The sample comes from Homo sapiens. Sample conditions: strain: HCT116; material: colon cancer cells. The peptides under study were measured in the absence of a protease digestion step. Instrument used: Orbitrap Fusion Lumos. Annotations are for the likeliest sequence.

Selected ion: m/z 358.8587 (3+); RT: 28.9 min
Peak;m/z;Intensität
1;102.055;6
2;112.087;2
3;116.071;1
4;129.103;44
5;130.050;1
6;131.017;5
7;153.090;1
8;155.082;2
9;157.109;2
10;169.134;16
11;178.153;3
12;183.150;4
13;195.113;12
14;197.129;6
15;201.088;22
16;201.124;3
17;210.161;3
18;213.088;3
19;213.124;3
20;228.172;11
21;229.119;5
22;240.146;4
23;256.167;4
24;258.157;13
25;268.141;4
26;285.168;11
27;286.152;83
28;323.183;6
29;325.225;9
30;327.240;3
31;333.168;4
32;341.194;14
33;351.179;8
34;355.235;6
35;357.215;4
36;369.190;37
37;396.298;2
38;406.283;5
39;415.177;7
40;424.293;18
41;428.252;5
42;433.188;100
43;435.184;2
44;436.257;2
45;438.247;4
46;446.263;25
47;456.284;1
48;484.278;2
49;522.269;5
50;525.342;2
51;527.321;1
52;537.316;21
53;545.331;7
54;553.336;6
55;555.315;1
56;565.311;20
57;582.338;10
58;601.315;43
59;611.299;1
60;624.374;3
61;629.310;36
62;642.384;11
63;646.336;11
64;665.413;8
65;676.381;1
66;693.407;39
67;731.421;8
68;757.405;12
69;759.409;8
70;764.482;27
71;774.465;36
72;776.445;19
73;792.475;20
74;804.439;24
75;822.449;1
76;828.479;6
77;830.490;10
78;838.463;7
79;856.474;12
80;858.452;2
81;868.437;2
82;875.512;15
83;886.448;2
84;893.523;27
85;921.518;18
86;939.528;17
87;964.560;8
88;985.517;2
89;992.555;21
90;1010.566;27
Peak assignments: y4 446.263; y5 545.331; y6 642.384; b2 286.152; b3 433.188; b5 629.310; b6 757.405; b7 856.474; b8 985.517; y2-H2O 201.088; y4-H2O 428.252; y5-H2O 527.321; y6-H2O 624.374; b2-H2O 268.141; b3-CH4SO 369.190; b3-H2O 415.177; b5-CH4SO 565.311; b5-H2O 611.299; b6-CH4SO 693.407; b7-CH4SO 792.475; b7-H2O 838.463; b8-CH4SO 921.518; a2 258.157; a5 601.315; a7 828.479; int. PVK 325.225; int. VKV 327.240; int. KVE 357.215; int. PVKV 424.293; int. VKVE 456.284; int. PVKVE 553.336; immonium E 102.055; immonium R-NH3 112.087
Rank 1: REM[Oxidation]PVKVEA
ID confidence: near certain
Modified residues: oxidation on M3; Mass error: +0.3 ppm; Matched intensity: 54%; Bond coverage: 7 of 8; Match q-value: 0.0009; Protein: Importin-7 (IPO7, O95373); Observed mass: 1073.554 Da; Residues the ladder does not order: R1-E2